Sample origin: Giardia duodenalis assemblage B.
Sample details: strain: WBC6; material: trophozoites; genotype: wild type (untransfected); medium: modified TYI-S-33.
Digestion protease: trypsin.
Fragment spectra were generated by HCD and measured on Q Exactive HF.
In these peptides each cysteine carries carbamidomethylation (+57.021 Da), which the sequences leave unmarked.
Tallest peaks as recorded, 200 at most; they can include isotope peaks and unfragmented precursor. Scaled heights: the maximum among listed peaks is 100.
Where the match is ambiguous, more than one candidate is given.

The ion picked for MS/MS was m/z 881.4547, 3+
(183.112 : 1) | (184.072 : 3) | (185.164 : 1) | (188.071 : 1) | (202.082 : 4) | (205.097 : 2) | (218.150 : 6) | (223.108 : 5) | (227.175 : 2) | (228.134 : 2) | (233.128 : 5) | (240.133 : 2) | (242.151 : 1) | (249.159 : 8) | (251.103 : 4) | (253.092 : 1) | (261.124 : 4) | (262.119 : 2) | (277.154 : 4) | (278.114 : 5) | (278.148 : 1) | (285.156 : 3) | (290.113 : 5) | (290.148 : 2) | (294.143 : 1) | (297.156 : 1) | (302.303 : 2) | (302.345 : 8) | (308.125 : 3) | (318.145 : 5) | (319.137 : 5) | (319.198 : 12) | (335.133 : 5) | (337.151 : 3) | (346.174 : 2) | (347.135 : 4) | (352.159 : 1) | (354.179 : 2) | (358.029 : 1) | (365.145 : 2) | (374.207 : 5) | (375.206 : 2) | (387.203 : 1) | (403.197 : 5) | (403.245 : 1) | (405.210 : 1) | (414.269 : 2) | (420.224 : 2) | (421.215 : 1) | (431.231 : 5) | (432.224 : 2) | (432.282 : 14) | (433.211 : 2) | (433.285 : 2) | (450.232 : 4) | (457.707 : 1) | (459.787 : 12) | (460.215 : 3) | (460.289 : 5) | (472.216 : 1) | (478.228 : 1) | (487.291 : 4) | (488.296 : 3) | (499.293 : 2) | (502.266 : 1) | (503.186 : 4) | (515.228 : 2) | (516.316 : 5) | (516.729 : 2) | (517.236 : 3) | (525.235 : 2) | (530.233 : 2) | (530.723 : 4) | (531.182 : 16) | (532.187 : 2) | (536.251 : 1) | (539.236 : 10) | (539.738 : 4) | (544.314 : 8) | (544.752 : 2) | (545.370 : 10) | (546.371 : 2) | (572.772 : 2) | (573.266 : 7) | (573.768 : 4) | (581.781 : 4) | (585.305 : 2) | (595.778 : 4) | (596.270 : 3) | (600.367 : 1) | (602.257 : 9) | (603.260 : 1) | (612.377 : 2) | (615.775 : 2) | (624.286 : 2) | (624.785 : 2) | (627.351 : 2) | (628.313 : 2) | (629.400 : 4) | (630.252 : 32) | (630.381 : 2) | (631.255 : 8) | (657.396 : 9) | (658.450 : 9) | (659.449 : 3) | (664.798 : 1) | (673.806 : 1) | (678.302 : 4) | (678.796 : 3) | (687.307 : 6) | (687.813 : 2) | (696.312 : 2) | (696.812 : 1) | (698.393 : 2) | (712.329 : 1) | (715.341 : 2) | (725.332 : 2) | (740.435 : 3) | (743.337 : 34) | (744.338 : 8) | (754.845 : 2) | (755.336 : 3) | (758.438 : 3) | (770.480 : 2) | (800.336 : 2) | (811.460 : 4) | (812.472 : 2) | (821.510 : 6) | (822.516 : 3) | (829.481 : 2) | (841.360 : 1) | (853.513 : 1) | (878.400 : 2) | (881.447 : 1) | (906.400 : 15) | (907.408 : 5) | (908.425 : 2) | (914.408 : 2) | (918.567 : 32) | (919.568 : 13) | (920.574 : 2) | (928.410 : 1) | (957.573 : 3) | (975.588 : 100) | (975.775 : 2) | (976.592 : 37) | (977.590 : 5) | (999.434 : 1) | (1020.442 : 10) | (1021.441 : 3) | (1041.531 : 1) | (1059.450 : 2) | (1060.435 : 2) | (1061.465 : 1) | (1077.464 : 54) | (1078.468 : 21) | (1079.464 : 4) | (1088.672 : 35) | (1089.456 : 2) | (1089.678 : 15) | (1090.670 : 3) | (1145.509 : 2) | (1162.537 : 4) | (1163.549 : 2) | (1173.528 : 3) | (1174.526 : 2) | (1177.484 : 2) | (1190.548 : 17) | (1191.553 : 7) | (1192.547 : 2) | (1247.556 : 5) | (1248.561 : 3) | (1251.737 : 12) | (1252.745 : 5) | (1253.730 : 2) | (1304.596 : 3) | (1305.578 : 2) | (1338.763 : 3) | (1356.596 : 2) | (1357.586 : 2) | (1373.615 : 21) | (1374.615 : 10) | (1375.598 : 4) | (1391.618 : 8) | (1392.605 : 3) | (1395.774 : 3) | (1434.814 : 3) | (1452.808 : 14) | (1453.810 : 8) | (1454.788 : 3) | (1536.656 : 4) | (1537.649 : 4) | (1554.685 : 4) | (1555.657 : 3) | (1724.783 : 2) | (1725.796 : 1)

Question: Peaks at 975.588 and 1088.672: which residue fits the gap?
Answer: It works out to 113.084, which fits leucine or isoleucine (L/I) (residue mass 113.084).

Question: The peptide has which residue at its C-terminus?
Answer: K (lysine).

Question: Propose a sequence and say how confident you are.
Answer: DYDHVIYNGIGGSYLGPYLLLTAK [99%]

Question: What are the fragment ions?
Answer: {"218.150": "y2+ +AK", "319.198": "y3+ +T", "432.282": "y4+ +L", "545.370": "y5+ +L", "658.450": "y6+ +L", "821.510": "y7+ +Y", "918.567": "y8+ +P", "459.787": "y8++", "975.588": "y9+ +G", "1088.672": "y10+ +L", "1251.737": "y11+ +Y", "1338.763": "y12+ +S", "698.393": "y13++ +G", "1452.808": "y14+ +G", "531.182": "b4+", "630.252": "b5+ +V", "743.337": "b6+ +I", "906.400": "b7+ +Y", "1020.442": "b8+ +N", "1077.464": "b9+ +G", "539.236": "b9++", "1190.548": "b10+ +I", "595.778": "b10++", "624.286": "b11++ +G", "1304.596": "b12+ +G", "1391.618": "b13+ +S", "696.312": "b13++", "1554.685": "b14+ +Y", "1724.783": "b16+ +LG", "414.269": "y4-H2O+", "957.573": "y9-H2O+", "725.332": "b6-H2O+", "1059.450": "b9-H2O+", "1060.435": "b9-NH3+", "530.233": "b9-H2O++", "530.723": "b9-NH3++", "1173.528": "b10-NH3+", "615.775": "b11-NH3++", "1373.615": "b13-H2O+", "687.307": "b13-H2O++", "251.103": "a2+", "503.186": "a4+", "602.257": "a5+", "715.341": "a6+", "878.400": "a7+", "184.072": "internal GGS-H2O", "202.082": "internal GGS", "227.175": "internal LL", "228.134": "internal GIG", "233.128": "internal PY-CO", "249.159": "internal IY-CO", "253.092": "internal DH", "261.124": "internal PY", "277.154": "internal IY", "278.114": "internal YN", "285.156": "internal NGI", "290.113": "internal GSY-H2O", "308.125": "internal GSY", "318.145": "internal GPY", "335.133": "internal YNG", "352.159": "internal DHV", "365.145": "internal GGSY", "374.207": "internal PYL", "431.231": "internal YLGP", "487.291": "internal PYLL", "515.228": "internal YDHV", "375.206": "internal PYL 13C", "433.285": "y4+ 13C", "460.289": "y8++ 13C", "532.187": "b4+ 13C", "539.738": "b9++ 13C", "546.371": "y5+ 13C", "603.260": "a5+ 13C", "624.785": "b11++ 13C", "631.255": "b5+ 13C", "659.449": "y6+ 13C", "687.813": "b13-H2O++ 13C", "696.812": "b13++ 13C", "744.338": "b6+ 13C", "822.516": "y7+ 13C", "907.408": "b7+ 13C", "919.568": "y8+ 13C", "920.574": "y8+ 13C2", "976.592": "y9+ 13C", "977.590": "y9+ 13C2", "1021.441": "b8+ 13C", "1078.468": "b9+ 13C", "1079.464": "b9+ 13C2", "1089.678": "y10+ 13C", "1174.526": "b10-NH3+ 13C", "1191.553": "b10+ 13C", "1192.547": "b10+ 13C2", "1252.745": "y11+ 13C", "1374.615": "b13-H2O+ 13C", "1453.810": "y14+ 13C", "1725.796": "b16+ 13C"}

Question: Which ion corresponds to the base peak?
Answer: The identity of the m/z 975.588 peak is y9+: the last 9 residues (GPYLLLTAK), charge 1+.

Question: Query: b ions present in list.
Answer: b4, b5, b6, b7, b8, b9, b10, b11, b12, b13, b14 and b16.

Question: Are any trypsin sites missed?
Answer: None.

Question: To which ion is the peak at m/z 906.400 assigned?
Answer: m/z 906.400 represents b7+, namely the first 7 residues (DYDHVIY), charge 1+.